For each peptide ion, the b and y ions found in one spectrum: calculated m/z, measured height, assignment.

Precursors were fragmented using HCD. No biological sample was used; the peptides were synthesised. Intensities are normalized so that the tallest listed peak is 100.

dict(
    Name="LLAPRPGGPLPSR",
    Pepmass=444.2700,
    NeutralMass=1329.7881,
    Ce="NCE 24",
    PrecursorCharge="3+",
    mz=np.array([552.817, 517.299, 609.359, 227.175, 298.213, 359.204, 780.436]),
    intensity=np.array([100, 33, 24, 14, 2, 2, 1]),
    ann=["y11++", "y10++", "y12++", "b2+", "b3+", "y3+", "y8+"]
)

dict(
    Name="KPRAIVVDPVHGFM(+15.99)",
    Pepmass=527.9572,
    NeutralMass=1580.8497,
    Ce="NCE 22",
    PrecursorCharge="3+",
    mz=np.array([440.274, 382.761, 703.323, 333.227, 818.350, 352.165, 409.679, 665.446, 727.385, 166.053, 708.909, 459.213, 917.419, 606.864, 879.541, 370.143, 764.514, 283.692, 507.202, 635.375, 566.377, 313.122, 488.801, 606.270, 508.747]),
    intensity=np.array([100, 72, 53, 44, 34, 33, 21, 20, 20, 17, 15, 13, 13, 10, 8, 7, 7, 6, 6, 5, 4, 3, 3, 3, 2]),
    ann=["b8++", "b7++", "y6+", "b6++", "y7+", "y6++", "y7++", "b6+", "y13++", "y1+", "b13++", "y8++", "y8+", "b11++", "b8+", "y3+", "b7+", "b5++", "y4+", "b12++", "b5+", "y2+", "b9++", "y5+", "y9++"]
)

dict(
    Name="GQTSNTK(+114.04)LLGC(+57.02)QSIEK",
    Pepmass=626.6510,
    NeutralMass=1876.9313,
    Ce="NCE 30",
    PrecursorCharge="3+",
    mz=np.array([821.382, 934.466, 186.087, 1047.550, 764.361, 846.933, 147.113, 276.155, 604.330, 944.480, 476.271, 287.135, 796.409, 695.872, 752.893, 389.239, 467.737, 645.348, 831.396]),
    intensity=np.array([100, 46, 34, 26, 17, 14, 12, 12, 11, 11, 10, 9, 8, 7, 7, 5, 5, 5, 5]),
    ann=["y7+", "y8+", "b2+", "y9+", "y6+", "y14++", "y1+", "y2+", "y5+", "b8+", "y4+", "b3+", "y13++", "y11++", "y12++", "y3+", "y8++", "y10++", "b7+"]
)

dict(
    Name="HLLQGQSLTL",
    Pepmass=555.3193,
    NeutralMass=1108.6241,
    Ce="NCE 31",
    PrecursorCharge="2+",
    mz=np.array([233.150, 764.405, 746.404, 251.150, 677.373, 489.772, 877.489, 492.293, 859.488, 382.706, 132.102, 549.314, 364.234, 978.537, 339.190]),
    intensity=np.array([100, 75, 60, 42, 41, 40, 39, 35, 34, 29, 25, 17, 14, 10, 9]),
    ann=["y2+", "b7+", "y7+", "b2+", "b6+", "b9++", "b8+", "b4+", "y8+", "b7++", "y1+", "b5+", "b3+", "b9+", "b6++"]
)

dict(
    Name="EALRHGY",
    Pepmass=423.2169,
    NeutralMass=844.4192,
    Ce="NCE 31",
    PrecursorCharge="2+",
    mz=np.array([182.081, 332.680, 645.347, 239.103, 358.696, 664.353, 532.263, 716.384, 376.162, 607.331, 470.272, 201.087, 323.177, 266.635, 304.169]),
    intensity=np.array([100, 58, 44, 36, 30, 24, 20, 18, 16, 16, 12, 10, 8, 4, 4]),
    ann=["y1+", "b6++", "y5+", "y2+", "y6++", "b6+", "y4+", "y6+", "y3+", "b5+", "b4+", "b2+", "y5++", "y4++", "b5++"]
)

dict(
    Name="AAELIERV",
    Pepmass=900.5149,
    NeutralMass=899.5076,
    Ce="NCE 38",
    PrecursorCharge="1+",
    mz=np.array([272.124, 385.208, 143.081, 274.187, 629.398, 498.292, 783.436, 516.314, 627.335, 403.230]),
    intensity=np.array([100, 44, 36, 16, 13, 6, 5, 3, 3, 2]),
    ann=["b3+", "b4+", "b2+", "y2+", "y5+", "b5+", "b7+", "y4+", "b6+", "y3+"]
)

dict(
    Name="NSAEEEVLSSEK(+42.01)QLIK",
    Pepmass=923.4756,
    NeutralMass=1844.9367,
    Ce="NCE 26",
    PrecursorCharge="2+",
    mz=np.array([974.552, 1087.636, 887.520, 1186.704, 759.316, 660.247, 1315.747, 1444.789, 202.082, 402.162, 147.113, 273.119, 800.488, 872.400, 671.445, 1573.832, 531.205, 260.197, 501.340, 373.281, 959.432, 1586.754, 1345.612, 1473.670, 1644.869, 1699.839]),
    intensity=np.array([100, 95, 40, 37, 27, 25, 24, 20, 14, 14, 13, 13, 13, 12, 11, 11, 10, 8, 8, 7, 4, 3, 2, 2, 1, 1]),
    ann=["y8+", "y9+", "y7+", "y10+", "b7+", "b6+", "y11+", "y12+", "b2+", "b4+", "y1+", "b3+", "y6+", "b8+", "y5+", "y13+", "b5+", "y2+", "y4+", "y3+", "b9+", "b14+", "b12+", "b13+", "y14+", "b15+"]
)

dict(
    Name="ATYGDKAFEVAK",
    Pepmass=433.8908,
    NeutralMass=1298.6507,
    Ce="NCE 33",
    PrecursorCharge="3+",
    mz=np.array([218.150, 147.113, 664.366, 173.092, 482.759, 593.329, 317.218, 564.290, 446.261, 396.734, 964.510, 354.172, 792.461, 454.248, 907.488, 614.814, 636.299, 159.113, 707.336, 983.447]),
    intensity=np.array([100, 93, 62, 57, 54, 45, 41, 38, 26, 24, 19, 15, 14, 10, 6, 5, 3, 2, 2, 1]),
    ann=["y2+", "y1+", "y6+", "b2+", "y9++", "y5+", "y3+", "y10++", "y4+", "y7++", "y9+", "b7++", "y7+", "y8++", "y8+", "y11++", "b6+", "y3++", "b7+", "b9+"]
)

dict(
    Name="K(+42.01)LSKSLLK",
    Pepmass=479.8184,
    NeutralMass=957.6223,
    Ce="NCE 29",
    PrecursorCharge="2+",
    mz=np.array([675.440, 147.113, 699.440, 812.524, 788.524, 284.197, 260.197, 371.229, 460.313, 586.356, 588.408, 373.281, 499.324, 350.224]),
    intensity=np.array([100, 64, 38, 36, 31, 24, 19, 13, 12, 8, 7, 4, 4, 3]),
    ann=["y6+", "y1+", "b6+", "b7+", "y7+", "b2+", "y2+", "b3+", "y4+", "b5+", "y5+", "y3+", "b4+", "b6++"]
)

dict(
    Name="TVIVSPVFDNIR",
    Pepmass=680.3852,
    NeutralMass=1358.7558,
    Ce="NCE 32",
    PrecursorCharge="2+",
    mz=np.array([947.495, 860.462, 201.123, 1046.563, 314.207, 1159.647, 402.246, 430.735, 664.341, 474.251, 763.410, 413.276, 175.119, 517.273, 500.308, 288.203]),
    intensity=np.array([100, 85, 74, 62, 40, 35, 15, 14, 14, 10, 8, 6, 4, 3, 2, 1]),
    ann=["y8+", "y7+", "b2+", "y9+", "b3+", "y10+", "y3+", "y7++", "y5+", "y8++", "y6+", "b4+", "y1+", "y4+", "b5+", "y2+"]
)